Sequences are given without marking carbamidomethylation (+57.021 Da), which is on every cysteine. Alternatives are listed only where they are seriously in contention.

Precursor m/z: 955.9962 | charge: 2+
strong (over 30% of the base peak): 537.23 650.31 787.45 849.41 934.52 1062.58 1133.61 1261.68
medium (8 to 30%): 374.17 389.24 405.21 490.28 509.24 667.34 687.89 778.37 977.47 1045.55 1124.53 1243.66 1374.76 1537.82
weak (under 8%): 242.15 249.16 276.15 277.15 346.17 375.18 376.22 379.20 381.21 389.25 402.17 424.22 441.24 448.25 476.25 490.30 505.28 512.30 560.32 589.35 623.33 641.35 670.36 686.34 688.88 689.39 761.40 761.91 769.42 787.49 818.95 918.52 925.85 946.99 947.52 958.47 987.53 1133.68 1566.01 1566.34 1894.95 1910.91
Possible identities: {"(-17.03)-QYVYLQAQFPTVTLEK": "almost certain"}
Molecular formula: C91H135N19O26; Calculated mass: 1909.9826 Da; Precursor mass error: -2.5 ppm; Backbone bonds with an ion: 12 of 15; Observed mass: 1909.978 Da; Residues the ladder does not order: Q1-Y2, P10-T11, E15-K16
Peaks accounted for: 276.15 is y2 | 389.24 is y3 | 490.28 is y4 | 589.35 is y5 | 787.45 is y7 | 934.52 is y8 | 1062.58 is y9 | 1133.61 is y10 | 1261.68 is y11 | 1374.76 is y12 | 687.89 is y12++ | 1537.82 is y13 | 769.42 is y13++ | 818.95 is y14++ | 374.17 is b3 | 537.23 is b4 | 650.31 is b5 | 778.37 is b6 | 849.41 is b7 | 977.47 is b8 | 1124.53 is b9 | 1045.55 is y9-NH3 | 1243.66 is y11-H2O | 346.17 is a3 | 509.24 is a4 | 946.99 is precursor-H2O++ | 242.15 is internal LQ | 376.22 is internal VYL | 405.21 is internal YLQ | 441.24 is internal LQAQ | 476.25 is internal YLQA | 641.35 is internal PTVTLE

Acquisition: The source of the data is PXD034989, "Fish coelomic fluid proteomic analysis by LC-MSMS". The peptides result from digestion with trypsin. Mass spectrometer: timsTOF Pro.